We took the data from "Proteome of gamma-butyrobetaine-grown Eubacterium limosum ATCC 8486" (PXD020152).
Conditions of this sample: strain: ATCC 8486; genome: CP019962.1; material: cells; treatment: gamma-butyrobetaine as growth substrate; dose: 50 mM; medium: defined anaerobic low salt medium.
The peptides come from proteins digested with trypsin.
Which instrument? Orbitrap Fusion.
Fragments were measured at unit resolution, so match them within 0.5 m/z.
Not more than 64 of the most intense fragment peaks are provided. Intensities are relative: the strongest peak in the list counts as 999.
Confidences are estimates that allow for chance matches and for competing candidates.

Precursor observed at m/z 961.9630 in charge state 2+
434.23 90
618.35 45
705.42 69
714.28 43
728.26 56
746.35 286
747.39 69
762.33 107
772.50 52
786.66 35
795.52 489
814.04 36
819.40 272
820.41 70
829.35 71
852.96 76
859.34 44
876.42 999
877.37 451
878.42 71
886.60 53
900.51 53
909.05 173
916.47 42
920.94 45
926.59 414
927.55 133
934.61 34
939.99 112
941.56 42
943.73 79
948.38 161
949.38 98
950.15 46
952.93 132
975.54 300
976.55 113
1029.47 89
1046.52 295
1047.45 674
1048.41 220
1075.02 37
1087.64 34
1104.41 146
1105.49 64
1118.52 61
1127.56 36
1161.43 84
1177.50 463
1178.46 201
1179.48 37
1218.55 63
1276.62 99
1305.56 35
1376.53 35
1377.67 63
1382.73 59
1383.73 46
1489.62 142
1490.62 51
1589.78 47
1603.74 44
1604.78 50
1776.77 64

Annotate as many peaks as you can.
876.42 [y10]; 1047.45 [b10]; 795.52 [y17²⁺]; 1177.50 [y13]; 926.59 [y19²⁺]; 975.54 [y11]; 1046.52 [y12]; 746.35 [b7]; 819.40 [y9]; 1048.41 [b10 iso1]; 1178.46 [y13 iso1]; 948.38 [b9]; 1104.41 [b11]; 1489.62 [b16]; 952.93 [precursor-H2O²⁺]; 976.55 [y11 iso1]; 762.33 [y8]; 1276.62 [y14]; 949.38 [b9 iso1]; 434.23 [y4]; 1029.47 [b10-H2O or y12-NH3]; 1161.43 [b12]; 852.96 [y18²⁺]; 820.41 [y9 iso1]; 747.39 [b7 iso1]; 705.42 [y7]; 1776.77 [b19]; 1105.49 [b11 iso1]; 1218.55 [b13]; 1377.67 [y15]; 728.26 [b7-H2O]; 1490.62 [b16 iso1]; 1604.78 [b17]; 1589.78 [y17]; 618.35 [y6]; 1376.53 [b15]; 1305.56 [b14]

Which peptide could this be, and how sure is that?
AFDPDTVMAVGGGSAIDATK (0.99)

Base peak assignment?
m/z 876.42 is identified as y10, representing the last 10 residues (GGGSAIDATK), charge 1+.

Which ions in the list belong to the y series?
y4, y6, y7, y8, y9, y10, y11, y12, y13, y14, y15, y17, y18 and y19.

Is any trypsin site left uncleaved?
None.